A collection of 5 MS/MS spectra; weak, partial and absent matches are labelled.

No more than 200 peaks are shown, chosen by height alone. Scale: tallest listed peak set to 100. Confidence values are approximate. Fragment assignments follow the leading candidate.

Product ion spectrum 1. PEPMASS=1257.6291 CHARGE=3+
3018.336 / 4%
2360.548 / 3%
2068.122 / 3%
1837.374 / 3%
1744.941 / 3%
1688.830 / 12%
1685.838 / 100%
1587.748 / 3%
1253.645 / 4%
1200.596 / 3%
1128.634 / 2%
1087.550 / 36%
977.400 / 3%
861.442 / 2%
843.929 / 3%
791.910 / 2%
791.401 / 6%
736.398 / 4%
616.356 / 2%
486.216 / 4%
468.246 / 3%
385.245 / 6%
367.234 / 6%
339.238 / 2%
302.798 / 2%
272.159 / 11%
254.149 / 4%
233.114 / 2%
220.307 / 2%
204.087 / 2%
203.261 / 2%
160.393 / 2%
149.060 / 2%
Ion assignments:
468.246  y_4
861.442  y_7 +FFV
1087.550  y_9 +PE
1685.838  y_15
1200.596  y_33+++
272.159  b_3 +LGT
385.245  b_4 +L
1587.748  y_29-NH3++
254.149  b_3-H2O
367.234  b_4-H2O
486.216  internal-PATTD
Assignment: LGTLPPSPMLLSMNEMTASLPATTDLPEFFVASYK as its M+1 isotope (confidence 55%)
Neutral mass: 3769.865 Da (M+1 peak)

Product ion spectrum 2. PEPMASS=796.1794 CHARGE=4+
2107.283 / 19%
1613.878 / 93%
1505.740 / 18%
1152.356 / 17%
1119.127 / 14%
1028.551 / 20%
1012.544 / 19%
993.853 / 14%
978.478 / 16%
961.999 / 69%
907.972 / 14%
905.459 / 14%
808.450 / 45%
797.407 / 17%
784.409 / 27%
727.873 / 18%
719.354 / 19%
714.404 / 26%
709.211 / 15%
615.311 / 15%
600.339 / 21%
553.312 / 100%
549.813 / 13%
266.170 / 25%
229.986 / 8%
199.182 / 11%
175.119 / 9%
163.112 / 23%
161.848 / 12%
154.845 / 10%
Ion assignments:
175.119  y_1 +R
549.813  y_10++
600.339  y_11++ +T
714.404  y_13++ +ID
1613.878  y_15 +SV
1028.551  y_19++
719.354  b_6
Assignment: FVC[+57.0215]AQLPNPVLESISVIDTPGILSGEK[+14.0157]QR (confidence 30%); or FVC[+57.0215]AQLPNPVLESISVIDTPGILSGE[+14.0157]KQR (confidence 10%)
The peaks do not settle the modification site.
Neutral mass: 3180.688 Da

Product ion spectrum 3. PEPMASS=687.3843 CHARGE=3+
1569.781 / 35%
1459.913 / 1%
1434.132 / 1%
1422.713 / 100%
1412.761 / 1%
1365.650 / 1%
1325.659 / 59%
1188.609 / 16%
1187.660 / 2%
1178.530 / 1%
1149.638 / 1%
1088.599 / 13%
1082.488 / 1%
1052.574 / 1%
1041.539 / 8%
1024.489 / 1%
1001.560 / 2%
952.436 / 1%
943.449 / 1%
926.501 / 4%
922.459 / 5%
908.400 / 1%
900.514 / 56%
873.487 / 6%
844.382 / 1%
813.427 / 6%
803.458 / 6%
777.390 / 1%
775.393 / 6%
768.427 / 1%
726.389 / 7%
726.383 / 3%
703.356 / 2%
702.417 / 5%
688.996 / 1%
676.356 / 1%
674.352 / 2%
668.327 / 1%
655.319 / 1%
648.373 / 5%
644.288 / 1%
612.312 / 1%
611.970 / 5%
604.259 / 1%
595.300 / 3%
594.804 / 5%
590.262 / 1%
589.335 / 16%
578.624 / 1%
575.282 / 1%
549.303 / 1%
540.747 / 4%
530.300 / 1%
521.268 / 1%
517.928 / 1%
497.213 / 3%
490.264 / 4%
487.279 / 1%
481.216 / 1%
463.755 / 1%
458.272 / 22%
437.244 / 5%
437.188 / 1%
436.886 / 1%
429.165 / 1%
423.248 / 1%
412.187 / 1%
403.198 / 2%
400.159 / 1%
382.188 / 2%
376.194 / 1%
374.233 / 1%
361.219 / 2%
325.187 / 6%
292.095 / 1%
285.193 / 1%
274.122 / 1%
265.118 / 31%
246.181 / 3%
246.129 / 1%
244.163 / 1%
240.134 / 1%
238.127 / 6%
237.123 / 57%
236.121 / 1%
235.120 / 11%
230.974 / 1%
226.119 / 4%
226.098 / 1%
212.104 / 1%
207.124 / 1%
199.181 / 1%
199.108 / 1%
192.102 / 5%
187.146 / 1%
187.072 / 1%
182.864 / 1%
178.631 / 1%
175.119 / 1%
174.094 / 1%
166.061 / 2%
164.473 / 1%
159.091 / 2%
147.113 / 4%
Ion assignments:
175.119  y_1 +R
361.219  y_3 +VS
490.264  y_4 +E
589.335  y_5 +V
702.417  y_6 +L
803.458  y_7 +T
900.514  y_8 +P
1001.560  y_9 +T
1088.599  y_10 +S
1187.660  y_11 +V
1412.761  y_13 +PQ
265.118  b_2 +YT
549.303  b_4 +K[+27.9949]K
648.373  b_5 +V
873.487  b_7 +PQ
437.244  b_7++
530.300  b_9++ +VS
403.198  b_3-H2O
237.123  a_2
325.187  internal-VPQ
238.127  a_2 isotope
Assignment: YTK[+27.9949]KVPQVSTPTLVEVSR (confidence 75%); or YTKK[+27.9949]VPQVSTPTLVEVSR (confidence 10%)
The peaks do not settle the modification site.
Protein's organism: Homo sapiens
Neutral mass: 2059.131 Da

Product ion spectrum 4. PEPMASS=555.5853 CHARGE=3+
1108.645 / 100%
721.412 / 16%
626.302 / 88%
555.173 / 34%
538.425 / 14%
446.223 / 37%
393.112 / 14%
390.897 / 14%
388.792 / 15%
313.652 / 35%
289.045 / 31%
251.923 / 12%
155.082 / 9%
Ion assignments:
626.302  y_6
313.652  y_6++
155.082  b_2 +GP
Assignment: GPDGPP[+15.9949]GFP[+15.9949]GQP[+15.9949]GSHGR (confidence 35%)
Neutral mass: 1663.734 Da

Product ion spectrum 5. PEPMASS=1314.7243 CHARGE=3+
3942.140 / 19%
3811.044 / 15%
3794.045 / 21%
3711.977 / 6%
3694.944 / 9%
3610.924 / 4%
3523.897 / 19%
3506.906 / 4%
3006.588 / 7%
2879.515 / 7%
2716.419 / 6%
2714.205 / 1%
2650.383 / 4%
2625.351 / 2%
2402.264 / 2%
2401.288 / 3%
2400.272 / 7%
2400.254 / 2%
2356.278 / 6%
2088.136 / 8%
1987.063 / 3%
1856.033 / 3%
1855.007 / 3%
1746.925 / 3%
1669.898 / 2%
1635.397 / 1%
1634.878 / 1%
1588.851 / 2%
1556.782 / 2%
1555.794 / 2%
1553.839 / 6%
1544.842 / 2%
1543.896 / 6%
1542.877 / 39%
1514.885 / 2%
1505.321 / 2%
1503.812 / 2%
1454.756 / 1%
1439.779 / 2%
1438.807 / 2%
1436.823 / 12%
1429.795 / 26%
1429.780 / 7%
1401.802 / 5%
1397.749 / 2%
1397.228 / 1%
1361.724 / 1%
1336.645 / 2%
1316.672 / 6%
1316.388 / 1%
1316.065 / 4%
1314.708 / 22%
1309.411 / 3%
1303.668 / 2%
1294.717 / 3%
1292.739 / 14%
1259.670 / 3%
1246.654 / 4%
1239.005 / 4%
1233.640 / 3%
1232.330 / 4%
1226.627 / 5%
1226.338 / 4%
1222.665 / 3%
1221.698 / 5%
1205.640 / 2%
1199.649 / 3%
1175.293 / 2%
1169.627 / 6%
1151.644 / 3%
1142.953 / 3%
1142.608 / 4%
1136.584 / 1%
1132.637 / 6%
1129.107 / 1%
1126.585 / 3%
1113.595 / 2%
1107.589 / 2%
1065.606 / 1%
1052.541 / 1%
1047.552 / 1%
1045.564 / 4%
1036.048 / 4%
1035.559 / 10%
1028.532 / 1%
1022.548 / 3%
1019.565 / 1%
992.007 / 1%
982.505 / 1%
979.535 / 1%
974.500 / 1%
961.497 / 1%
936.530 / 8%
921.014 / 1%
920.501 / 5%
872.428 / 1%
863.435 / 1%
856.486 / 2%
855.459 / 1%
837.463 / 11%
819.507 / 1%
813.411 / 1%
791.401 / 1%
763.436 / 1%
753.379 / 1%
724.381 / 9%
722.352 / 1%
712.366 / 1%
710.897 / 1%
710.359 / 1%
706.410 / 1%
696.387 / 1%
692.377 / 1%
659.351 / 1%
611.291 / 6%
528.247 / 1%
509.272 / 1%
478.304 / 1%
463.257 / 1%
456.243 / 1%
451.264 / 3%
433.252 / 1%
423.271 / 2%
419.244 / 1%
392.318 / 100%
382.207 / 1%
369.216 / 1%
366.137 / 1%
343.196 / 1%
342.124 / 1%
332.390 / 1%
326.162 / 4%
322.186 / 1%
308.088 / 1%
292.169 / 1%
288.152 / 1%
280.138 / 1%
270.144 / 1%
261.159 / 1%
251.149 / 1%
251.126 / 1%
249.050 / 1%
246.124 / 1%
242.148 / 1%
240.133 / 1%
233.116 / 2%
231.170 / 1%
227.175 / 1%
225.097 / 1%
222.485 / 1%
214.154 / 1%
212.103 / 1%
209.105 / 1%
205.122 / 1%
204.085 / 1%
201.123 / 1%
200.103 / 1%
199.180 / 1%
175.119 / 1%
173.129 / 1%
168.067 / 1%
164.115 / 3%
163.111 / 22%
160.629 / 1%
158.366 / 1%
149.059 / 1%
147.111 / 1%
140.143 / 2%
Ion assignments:
231.170  y_2 +VL
419.244  y_4 +ST
1855.007  y_18
2400.272  y_23
227.175  b_2 +LL
451.264  b_4 +SH
611.291  b_5 +C[+57.0215]
724.381  b_6 +L
837.463  b_7 +L
936.530  b_8 +V
1221.698  b_11 +TLA
1292.739  b_12 +A
1429.795  b_13 +H
1542.877  b_14 +L
920.501  b_17++ +PAE
1987.063  b_18 +F
2088.136  b_19 +T
2650.383  b_25
3006.588  b_28 +LDK
1503.812  b_28++
3523.897  b_33
3610.924  b_34 +S
3711.977  b_35 +T
3811.044  b_36 +V
1669.898  y_16-NH3
1107.589  y_21-H2O++
1544.842  y_30-NH3++
433.252  b_4-H2O
1019.565  b_9-H2O
1132.637  b_10-H2O
1035.559  b_19-H2O++
3506.906  b_33-NH3
3694.944  b_35-NH3
3794.045  b_36-NH3
199.180  a_2
423.271  a_4
696.387  a_6
1401.802  a_13
1514.885  a_14
3942.140  p
173.129  internal-LS-CO
201.123  internal-LS
225.097  internal-SH
251.149  internal-HL
261.159  internal-FL
270.144  internal-TPA
280.138  internal-AAH
288.152  internal-VST
322.186  internal-AHL
2401.288  y_23 isotope
Assignment: LLSHC[+57.0215]LLVTLAAHLPAEFTPAVHASLDKFLASVSTVL (confidence 99%)
Theoretical neutral mass: 3941.1489 Da
Protein's organism: Homo sapiens
Neutral mass: 3941.151 Da
Residues whose order the peaks leave open: S3-H4, T9-A11, P15-E17, P20-S25, L26-K28, F29-V33

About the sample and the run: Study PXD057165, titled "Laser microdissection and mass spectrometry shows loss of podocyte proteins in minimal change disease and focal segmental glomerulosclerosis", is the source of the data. This sample is of Homo sapiens origin. The protein sample was treated with trypsin for digestion. Run on Q Exactive.